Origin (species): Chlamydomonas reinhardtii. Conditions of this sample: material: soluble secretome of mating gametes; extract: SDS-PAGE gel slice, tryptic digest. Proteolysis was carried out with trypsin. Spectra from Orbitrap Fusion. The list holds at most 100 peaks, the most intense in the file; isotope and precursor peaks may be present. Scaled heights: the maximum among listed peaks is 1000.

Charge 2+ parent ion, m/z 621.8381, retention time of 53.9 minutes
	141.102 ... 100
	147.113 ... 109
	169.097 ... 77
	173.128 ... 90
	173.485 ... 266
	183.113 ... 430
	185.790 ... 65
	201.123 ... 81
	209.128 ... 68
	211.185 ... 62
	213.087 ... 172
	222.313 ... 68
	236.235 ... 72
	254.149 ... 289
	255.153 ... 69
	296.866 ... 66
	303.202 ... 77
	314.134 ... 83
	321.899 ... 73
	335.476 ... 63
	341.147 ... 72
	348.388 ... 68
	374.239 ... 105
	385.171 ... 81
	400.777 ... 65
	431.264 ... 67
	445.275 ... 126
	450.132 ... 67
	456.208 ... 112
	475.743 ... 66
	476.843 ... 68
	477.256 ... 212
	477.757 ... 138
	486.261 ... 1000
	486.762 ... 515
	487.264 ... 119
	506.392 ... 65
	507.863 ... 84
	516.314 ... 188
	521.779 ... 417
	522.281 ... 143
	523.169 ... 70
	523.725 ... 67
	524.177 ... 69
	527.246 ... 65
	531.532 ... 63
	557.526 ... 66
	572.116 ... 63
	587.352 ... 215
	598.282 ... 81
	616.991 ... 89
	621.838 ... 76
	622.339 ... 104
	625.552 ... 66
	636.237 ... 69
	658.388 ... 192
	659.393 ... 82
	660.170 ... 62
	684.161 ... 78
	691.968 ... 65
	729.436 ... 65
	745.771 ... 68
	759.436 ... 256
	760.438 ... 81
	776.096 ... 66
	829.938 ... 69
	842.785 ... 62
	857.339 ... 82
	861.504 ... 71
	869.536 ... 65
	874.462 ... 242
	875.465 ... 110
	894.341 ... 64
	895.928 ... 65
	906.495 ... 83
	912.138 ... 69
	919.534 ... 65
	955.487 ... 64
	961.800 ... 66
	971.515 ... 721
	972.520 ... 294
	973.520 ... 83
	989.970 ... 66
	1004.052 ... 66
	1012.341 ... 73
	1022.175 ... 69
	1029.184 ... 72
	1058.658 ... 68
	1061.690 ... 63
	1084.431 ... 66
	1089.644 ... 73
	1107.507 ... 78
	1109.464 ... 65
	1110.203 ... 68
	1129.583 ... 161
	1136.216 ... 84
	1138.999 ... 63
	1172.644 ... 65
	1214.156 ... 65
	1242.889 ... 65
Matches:
1. LSAPDTAAAAAGVK	0.99
Modified residues: none
Intensity explained: 62%
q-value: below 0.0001
Precursor neutral mass: 1241.662 Da
Peaks accounted for: 141.10 AP-CO internal | 147.11 y1 | 169.10 AP internal | 173.13 a2 | 183.11 b2-H2O | 201.12 b2 | 213.09 PD internal | 254.15 b3-H2O | 255.15 b3-H2O isotope | 303.20 y3 | 314.13 PDT internal | 374.24 y4 | 385.17 APDT internal | 445.28 y5 | 456.21 PDTAA internal | 477.26 y11-H2O(2+) | 477.76 y11-H2O(2+) isotope | 486.26 y11(2+) | 486.76 y11(2+) isotope | 487.26 y11(2+) 2nd isotope | 516.31 y6 | 521.78 y12(2+) | 522.28 y12(2+) isotope | 527.25 PDTAAA internal | 587.35 y7 | 621.84 parent(2+) | 622.34 parent(2+) isotope | 658.39 y8 | 659.39 y8 isotope | 759.44 y9 | 760.44 y9 isotope | 874.46 y10 | 875.47 y10 isotope | 971.52 y11 | 972.52 y11 isotope | 973.52 y11 2nd isotope | 1129.58 y13